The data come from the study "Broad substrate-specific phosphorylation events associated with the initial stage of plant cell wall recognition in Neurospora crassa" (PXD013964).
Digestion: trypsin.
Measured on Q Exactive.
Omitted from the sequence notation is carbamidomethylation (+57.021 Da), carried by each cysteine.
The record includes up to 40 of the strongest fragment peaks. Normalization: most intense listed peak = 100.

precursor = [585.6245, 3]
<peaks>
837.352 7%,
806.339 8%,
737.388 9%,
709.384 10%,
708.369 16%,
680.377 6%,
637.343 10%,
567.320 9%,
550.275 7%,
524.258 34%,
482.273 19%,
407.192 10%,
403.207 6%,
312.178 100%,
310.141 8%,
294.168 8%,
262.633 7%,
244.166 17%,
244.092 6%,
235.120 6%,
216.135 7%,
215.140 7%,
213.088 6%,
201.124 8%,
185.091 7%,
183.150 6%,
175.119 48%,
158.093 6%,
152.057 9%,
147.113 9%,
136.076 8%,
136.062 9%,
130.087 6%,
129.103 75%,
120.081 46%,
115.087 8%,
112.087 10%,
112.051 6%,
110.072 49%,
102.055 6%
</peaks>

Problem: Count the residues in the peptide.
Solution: 14 residues.

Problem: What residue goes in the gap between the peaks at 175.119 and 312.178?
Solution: gap=137.059; residue=histidine (H); residue mass=137.059

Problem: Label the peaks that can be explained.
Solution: y1 175.119, y2 312.178, y4 524.258, y4²⁺ 262.633, y5 637.343, b6 806.339, y1-NH3 158.093, y2-H2O 294.168, b4-H3PO4 482.273, b6-H3PO4 708.369, b10-H3PO4²⁺ 567.320, a2 215.140, internal-PS 185.091, internal-PD 213.088, internal-SK 216.135, immonium E 102.055, immonium H 110.072, immonium R-NH3 112.087

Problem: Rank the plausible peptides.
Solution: LERT(+79.97)PEPSKLPDHR (99%)